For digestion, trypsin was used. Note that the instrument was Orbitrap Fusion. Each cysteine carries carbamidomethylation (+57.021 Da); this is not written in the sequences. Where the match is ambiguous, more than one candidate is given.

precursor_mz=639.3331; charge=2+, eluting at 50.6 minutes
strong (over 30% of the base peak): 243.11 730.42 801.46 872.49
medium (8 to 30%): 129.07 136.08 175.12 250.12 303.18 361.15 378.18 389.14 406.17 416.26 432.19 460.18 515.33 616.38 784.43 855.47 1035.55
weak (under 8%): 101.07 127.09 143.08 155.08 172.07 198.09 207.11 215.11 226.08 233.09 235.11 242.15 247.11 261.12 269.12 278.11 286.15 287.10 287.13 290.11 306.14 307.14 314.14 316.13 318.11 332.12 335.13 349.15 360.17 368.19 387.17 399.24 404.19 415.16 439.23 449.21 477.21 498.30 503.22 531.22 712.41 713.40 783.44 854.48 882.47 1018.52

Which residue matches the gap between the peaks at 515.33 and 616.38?
Spacing 101.05 -> threonine (T), residue mass 101.05.

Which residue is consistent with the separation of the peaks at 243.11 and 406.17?
The two peaks differ by 163.06; this matches tyrosine (Y), residue mass 163.06.

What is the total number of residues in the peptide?
12 residues long.

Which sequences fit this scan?
AGNYAANTVIQR, 0.99

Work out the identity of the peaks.
175.12 = y1 +R, 303.18 = y2 +Q, 416.26 = y3 +I, 515.33 = y4 +V, 616.38 = y5 +T, 730.42 = y6 +N, 801.46 = y7 +A, 872.49 = y8 +A, 1035.55 = y9 +Y, 129.07 = b2 +AG, 243.11 = b3 +N, 406.17 = b4 +Y, 477.21 = b5 +A, 286.15 = y2-NH3, 399.24 = y3-NH3, 498.30 = y4-NH3, 712.41 = y6-H2O, 713.40 = y6-NH3, 783.44 = y7-H2O, 784.43 = y7-NH3, 854.48 = y8-H2O, 855.47 = y8-NH3, 1018.52 = y9-NH3, 226.08 = b3-NH3, 389.14 = b4-NH3, 460.18 = b5-NH3, 531.22 = b6-NH3, 101.07 = a2, 215.11 = a3, 378.18 = a4, 449.21 = a5, 143.08 = internal-AA, 172.07 = internal-GN, 207.11 = internal-YA-CO, 235.11 = internal-YA, 242.15 = internal-IQ, 250.12 = internal-NY-CO, 269.12 = internal-ANT-H2O, 278.11 = internal-NY, 287.13 = internal-ANT, 306.14 = internal-YAA, 335.13 = internal-GNY, 349.15 = internal-NYA, 136.08 = imm. Y

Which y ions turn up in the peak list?
y1, y2, y3, y4, y5, y6, y7, y8 and y9.

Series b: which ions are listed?
b2, b3, b4 and b5.

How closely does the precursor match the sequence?
The theoretical m/z is 639.3335, which gives an error of -0.6 ppm.